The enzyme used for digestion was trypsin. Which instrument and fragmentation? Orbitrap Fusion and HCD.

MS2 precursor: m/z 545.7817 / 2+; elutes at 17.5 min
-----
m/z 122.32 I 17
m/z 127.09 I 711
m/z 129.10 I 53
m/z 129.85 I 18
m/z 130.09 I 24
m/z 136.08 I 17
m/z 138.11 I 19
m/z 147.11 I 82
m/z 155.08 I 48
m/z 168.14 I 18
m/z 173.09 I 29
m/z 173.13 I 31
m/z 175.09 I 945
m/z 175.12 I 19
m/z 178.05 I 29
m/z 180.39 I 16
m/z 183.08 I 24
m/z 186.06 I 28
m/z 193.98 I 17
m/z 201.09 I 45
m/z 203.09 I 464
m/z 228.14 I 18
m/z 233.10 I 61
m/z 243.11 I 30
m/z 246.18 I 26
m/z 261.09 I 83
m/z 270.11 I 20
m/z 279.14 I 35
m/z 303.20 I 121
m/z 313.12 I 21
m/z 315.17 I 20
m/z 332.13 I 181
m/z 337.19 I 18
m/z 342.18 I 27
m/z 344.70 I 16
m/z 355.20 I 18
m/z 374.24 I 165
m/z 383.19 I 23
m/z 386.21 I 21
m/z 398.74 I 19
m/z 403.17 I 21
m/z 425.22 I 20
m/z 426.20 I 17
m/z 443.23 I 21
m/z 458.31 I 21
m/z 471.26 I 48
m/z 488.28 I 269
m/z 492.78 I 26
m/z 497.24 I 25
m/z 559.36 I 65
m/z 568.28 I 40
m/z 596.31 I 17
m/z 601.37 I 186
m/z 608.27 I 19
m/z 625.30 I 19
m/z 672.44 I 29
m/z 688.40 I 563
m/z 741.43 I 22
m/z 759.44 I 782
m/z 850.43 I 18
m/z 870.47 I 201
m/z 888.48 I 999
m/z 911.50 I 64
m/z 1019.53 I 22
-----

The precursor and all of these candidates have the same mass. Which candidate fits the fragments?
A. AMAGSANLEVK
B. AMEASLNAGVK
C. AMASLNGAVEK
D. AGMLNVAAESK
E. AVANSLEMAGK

B
Matches (b and y ions) = 5 for A, 14 for B, 4 for C, 2 for D and 4 for E.

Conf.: high, 99%
Assignments: 129.10 (y_1-18), 130.09 (y_1-17), 147.11 (y_1), 173.09 (internal EA-28), 175.09 (a_2), 183.08 (internal EA-18), 201.09 (internal EA), 203.09 (b_2), 228.14 (internal LN), 233.10 (internal ME-28), 243.11 (internal NAG), 246.18 (y_2), 261.09 (internal ME), 303.20 (y_3), 315.17 (internal SLN), 332.13 (b_3), 342.18 (internal NAGV), 344.70 (y_7^2), 374.24 (y_4), 386.21 (internal ASLN), 403.17 (b_4), 471.26 (y_5-17), 488.28 (y_5), 601.37 (y_6), 688.40 (y_7), 741.43 (y_8-18), 759.44 (y_8), 870.47 (y_9-18), 888.48 (y_9), 1019.53 (y_10)